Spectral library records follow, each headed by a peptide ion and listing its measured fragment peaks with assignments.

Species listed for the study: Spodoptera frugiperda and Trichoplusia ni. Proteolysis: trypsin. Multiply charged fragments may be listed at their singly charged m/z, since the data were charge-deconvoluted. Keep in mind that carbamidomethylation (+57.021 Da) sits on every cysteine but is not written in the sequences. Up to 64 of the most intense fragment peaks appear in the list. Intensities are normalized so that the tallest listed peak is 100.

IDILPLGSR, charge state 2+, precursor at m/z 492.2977
110.072 : 3, 115.087 : 1, 120.081 : 5, 129.102 : 2
130.086 : 2, 136.076 : 2, 147.113 : 2, 157.134 : 1
158.092 : 2 y1-17, 175.119 : 8 y1, 183.113 : 5, 183.149 : 6 int(LP-28)
199.180 : 5 int(IL-28), 201.123 : 11 a2, 211.144 : 4 int(LP), 227.176 : 2 int(IL)
229.118 : 29 b2, 249.123 : 2, 268.165 : 2 int(PLG), 277.119 : 3
296.197 : 2, 297.179 : 1, 302.145 : 3 y3-17, 314.208 : 3 a3
319.172 : 5 y3, 326.170 : 1, 342.202 : 18 b3, 355.197 : 2 int(PLGS)
372.223 : 1, 415.229 : 1 y4-17, 427.290 : 1, 432.256 : 5 y4
469.277 : 2, 511.299 : 4 y5-18, 512.283 : 9 y5-17, 529.309 : 100 y5
625.369 : 2 y6-17, 642.393 : 23 y6, 755.477 : 22 y7, 870.503 : 18 y8
Conf.: firm, 99%

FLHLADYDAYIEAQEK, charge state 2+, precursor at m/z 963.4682
110.072 : 96 imm(H), 120.081 : 17 imm(F), 129.102 : 17 y1-18, 136.076 : 24 imm(Y)
147.113 : 14 y1, 175.119 : 21, 185.165 : 21, 186.087 : 16
201.123 : 21, 213.160 : 32, 223.155 : 25, 227.066 : 11
227.176 : 17, 251.150 : 40, 255.109 : 23, 258.144 : 15 y2-18
273.119 : 22, 276.155 : 13 y2, 282.181 : 11, 285.156 : 30
287.207 : 13, 296.198 : 60, 298.139 : 10, 314.207 : 40
326.134 : 32, 353.222 : 16, 367.233 : 17, 368.192 : 34
380.208 : 19 b3-18, 385.244 : 11, 386.203 : 19 y3-18, 387.186 : 14 y3-17
395.266 : 27, 398.217 : 100 b3, 440.255 : 14, 452.286 : 16
457.282 : 11, 466.302 : 14, 467.259 : 19, 473.170 : 20
474.304 : 28, 475.251 : 29 y4, 483.309 : 10 a4, 485.270 : 24
499.286 : 13, 511.304 : 15 b4, 535.324 : 16, 553.339 : 20
570.366 : 15, 580.339 : 30, 598.354 : 20, 604.294 : 23 y5
717.379 : 14 y6, 745.420 : 37, 882.479 : 35, 951.477 : 11 y8
995.565 : 13, 1046.495 : 17 b9, 1109.605 : 25, 1209.561 : 13 b10
1415.635 : 27 y12, 1453.777 : 13, 1861.940 : 17, 1925.940 : 11 precursor
Conf.: firm, 99%

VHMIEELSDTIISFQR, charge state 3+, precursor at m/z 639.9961
110.072 : 12 imm(H), 120.081 : 23 imm(F), 129.102 : 9, 136.076 : 10
147.113 : 7, 166.061 : 7, 173.128 : 5 int(LS-28), 175.119 : 23 y1
183.149 : 6, 185.165 : 5, 187.108 : 17, 187.144 : 8 int(TI-28)
199.071 : 5 int(DT-18), 199.108 : 10, 199.180 : 4 int(II-28), 201.123 : 5 int(LS)
207.113 : 4, 211.144 : 5, 213.159 : 5, 215.139 : 5 int(TI)
217.081 : 4 int(DT), 220.108 : 6, 227.102 : 16, 227.176 : 4 int(II)
235.144 : 6, 237.135 : 23 b2, 263.139 : 13, 282.181 : 10
286.103 : 12 int(SDT-18), 286.150 : 10 y2-17, 294.181 : 4, 303.177 : 5 y2
304.113 : 4 int(SDT), 326.171 : 11, 362.209 : 5, 368.174 : 35 b3
395.265 : 16, 433.221 : 4 y3-17, 450.246 : 16 y3, 478.246 : 11
481.258 : 14 b4, 503.218 : 3 int(MIEE), 508.349 : 6, 537.278 : 61 y4
610.301 : 10 b5, 632.351 : 4 y5-18, 633.340 : 4 y5-17, 650.362 : 100 y5
739.341 : 40 b6, 753.360 : 4, 763.448 : 19 y6, 837.468 : 8
852.429 : 21 b7, 864.492 : 10 y7, 939.453 : 5 b8, 966.512 : 7
979.518 : 6 y8, 1054.486 : 8 b9, 1063.564 : 11, 1066.557 : 4 y9
1137.531 : 6 b10-18, 1138.525 : 6 b10-18 isotope, 1155.536 : 6 b10, 1221.604 : 5
Conf.: firm, 99%

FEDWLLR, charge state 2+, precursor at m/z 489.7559
110.072 : 7, 112.087 : 2 imm(R-17), 115.087 : 2, 116.071 : 3
120.081 : 100 imm(F), 129.102 : 6, 130.065 : 1, 130.086 : 3
131.118 : 2, 136.076 : 5, 147.113 : 5, 157.108 : 1 y1-18
158.092 : 6 y1-17, 159.092 : 5 imm(W), 173.129 : 1, 174.067 : 2
175.119 : 32 y1, 183.055 : 2, 183.149 : 2, 186.091 : 8
191.118 : 3, 195.186 : 3, 197.129 : 1, 199.180 : 6 int(LL-28)
201.123 : 2, 202.050 : 6, 204.102 : 2, 211.144 : 2
215.138 : 3, 223.179 : 2, 227.175 : 4 int(LL), 231.113 : 1
233.165 : 1, 242.149 : 2, 243.132 : 3, 248.160 : 5
249.123 : 28 a2, 263.139 : 15, 271.175 : 7 y2-17, 274.119 : 4 int(DW-28)
277.119 : 7 b2, 287.138 : 12, 288.203 : 7 y2, 302.113 : 9 int(DW)
312.179 : 2, 315.134 : 2, 358.117 : 2, 359.193 : 1
376.128 : 1, 384.260 : 2 y3-17, 392.144 : 2 b3, 398.204 : 2
401.287 : 6 y3, 415.197 : 3 int(DWL), 431.156 : 1 int(EDW), 459.245 : 6
566.417 : 1, 570.337 : 1 y4-17, 572.329 : 3, 587.366 : 29 y4
685.379 : 1, 702.392 : 34 y5, 813.420 : 4 y6-18, 831.435 : 15 y6
Conf.: firm, 99%

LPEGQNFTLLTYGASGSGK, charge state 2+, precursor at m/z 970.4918
110.072 : 17, 120.081 : 24 imm(F), 129.102 : 31 y1-18, 130.086 : 10 y1-17
136.076 : 100 imm(Y), 147.113 : 20 y1, 171.113 : 9, 175.119 : 36
183.055 : 12, 183.149 : 28 a2, 186.087 : 10 int(GQ), 186.123 : 9 y2-18
187.072 : 9 int(EG), 199.108 : 22 int(PE-28), 201.123 : 8, 204.134 : 25 y2
211.144 : 29 b2, 227.102 : 30 int(PE), 245.075 : 10, 249.160 : 9
265.118 : 9 int(TY), 284.124 : 18 int(PEG), 291.166 : 20 y3, 301.151 : 16
304.129 : 58 int(TYG-18), 322.139 : 22 int(TYG), 340.187 : 16 b3, 348.188 : 31 y4
393.175 : 9 int(TYGA), 412.183 : 34 int(PEGQ), 414.234 : 11, 435.220 : 56 y5
468.293 : 41, 506.258 : 25 y6, 509.197 : 13, 519.289 : 13
532.292 : 54, 563.279 : 59 y7, 673.292 : 14 int(PEGQNF), 701.396 : 28
726.340 : 47 y8, 737.467 : 19, 827.387 : 62 y9, 870.404 : 8 b8-17
887.426 : 11 b8, 905.441 : 11 y18-17^2+, 939.538 : 11, 940.472 : 45 y10
954.455 : 18, 1000.505 : 11 b9, 1002.531 : 9, 1053.557 : 27 y11
1095.630 : 19, 1148.538 : 13, 1154.606 : 36 y12, 1295.609 : 12
1301.677 : 20 y13, 1368.735 : 24, 1374.714 : 12, 1382.634 : 11
1415.712 : 19 y14, 1439.769 : 10, 1600.797 : 10 y16, 1826.892 : 16 y18
Conf.: firm, 99%

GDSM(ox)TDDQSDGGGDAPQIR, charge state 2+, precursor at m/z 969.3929
153.066 : 5, 154.050 : 4, 171.076 : 3, 173.056 : 4 b2
175.119 : 29 y1, 189.087 : 4, 217.064 : 4 int(SM(ox)-18), 226.119 : 6 int(PQ)
235.075 : 13 int(SM(ox)), 242.077 : 12 b3-18, 249.091 : 5 int(M(ox)T), 260.088 : 12 b3
279.110 : 3, 288.203 : 12 y2, 297.120 : 6, 314.097 : 3
325.115 : 5, 343.125 : 4 b4-64, 371.100 : 3, 389.113 : 11 b4-18
407.123 : 5 b4, 416.262 : 5 y3, 426.163 : 4, 428.184 : 3
433.141 : 3, 444.174 : 3 b5-64, 451.150 : 4 int(DSM(ox)T), 472.149 : 3
484.169 : 3, 490.160 : 6 b5-18, 496.288 : 11 y4-17, 508.171 : 3 b5
513.315 : 82 y4, 541.185 : 3, 548.164 : 4, 566.177 : 3
567.326 : 4 y5-17, 584.352 : 100 y5, 587.178 : 3, 605.190 : 3 b6-18
638.204 : 3, 656.213 : 3, 699.379 : 7 y6, 702.209 : 3
720.217 : 5 b7-18, 738.230 : 3 b7, 756.399 : 13 y7, 784.267 : 3
813.421 : 15 y8, 848.272 : 3 b8-18, 870.443 : 67 y9, 967.456 : 3 y10-18
985.470 : 33 y10, 1054.495 : 4 y11-18, 1072.502 : 64 y11, 1182.556 : 3 y12-18
1183.539 : 17 y12-17, 1200.561 : 20 y12, 1315.589 : 23 y13, 1413.601 : 3 y14-17
1430.614 : 17 y14, 1432.608 : 3, 1514.647 : 3 y15-17, 1531.663 : 17 y15
Conf.: firm, 99%